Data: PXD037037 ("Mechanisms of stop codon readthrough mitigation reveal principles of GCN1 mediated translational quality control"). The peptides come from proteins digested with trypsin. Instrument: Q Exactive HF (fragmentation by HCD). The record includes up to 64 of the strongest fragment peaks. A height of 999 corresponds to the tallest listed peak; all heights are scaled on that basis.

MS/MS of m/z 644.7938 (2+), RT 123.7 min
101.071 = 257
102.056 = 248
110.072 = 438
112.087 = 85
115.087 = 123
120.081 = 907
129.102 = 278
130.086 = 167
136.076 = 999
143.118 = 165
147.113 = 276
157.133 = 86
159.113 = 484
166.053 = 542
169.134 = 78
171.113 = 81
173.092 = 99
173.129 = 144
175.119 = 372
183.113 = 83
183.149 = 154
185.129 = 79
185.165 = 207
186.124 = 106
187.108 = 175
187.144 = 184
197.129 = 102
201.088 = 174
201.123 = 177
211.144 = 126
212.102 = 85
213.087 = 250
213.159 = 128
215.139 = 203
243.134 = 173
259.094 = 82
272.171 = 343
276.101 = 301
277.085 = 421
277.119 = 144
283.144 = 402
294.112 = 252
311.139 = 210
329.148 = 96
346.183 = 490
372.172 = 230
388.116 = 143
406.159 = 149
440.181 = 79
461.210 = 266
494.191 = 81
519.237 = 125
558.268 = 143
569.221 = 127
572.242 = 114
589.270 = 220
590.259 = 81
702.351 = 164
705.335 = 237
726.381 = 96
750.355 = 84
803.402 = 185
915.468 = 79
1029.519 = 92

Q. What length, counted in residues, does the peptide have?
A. Residue count: 10.

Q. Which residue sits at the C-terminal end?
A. M, methionine.

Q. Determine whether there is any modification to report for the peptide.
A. Yes, it is modified: oxidation on M10.

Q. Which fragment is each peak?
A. 166.053 = y1 | 294.112 = y2 | 494.191 = y4 | 311.139 = b2 | 440.181 = b3 | 569.221 = b4 | 276.101 = y2-H2O | 277.085 = y2-NH3 | 589.270 = y5-H2O | 702.351 = y6-H2O | 283.144 = a2 | 329.148 = int(AEQ) | 406.159 = int(FEE) | 101.071 = immonium Q | 102.056 = immonium E | 120.081 = immonium F | 136.076 = immonium Y

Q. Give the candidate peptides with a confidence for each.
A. {"YFEELIAEQM(ox)": "secure"}

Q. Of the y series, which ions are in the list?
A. y1, y2 and y4.

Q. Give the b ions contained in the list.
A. b2, b3 and b4.

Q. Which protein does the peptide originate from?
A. ENhancer of Uncoordination (enu-3.2, Q18507, Caenorhabditis elegans), residues 141 to 150; the same sequence is also encoded elsewhere (other genes: 3).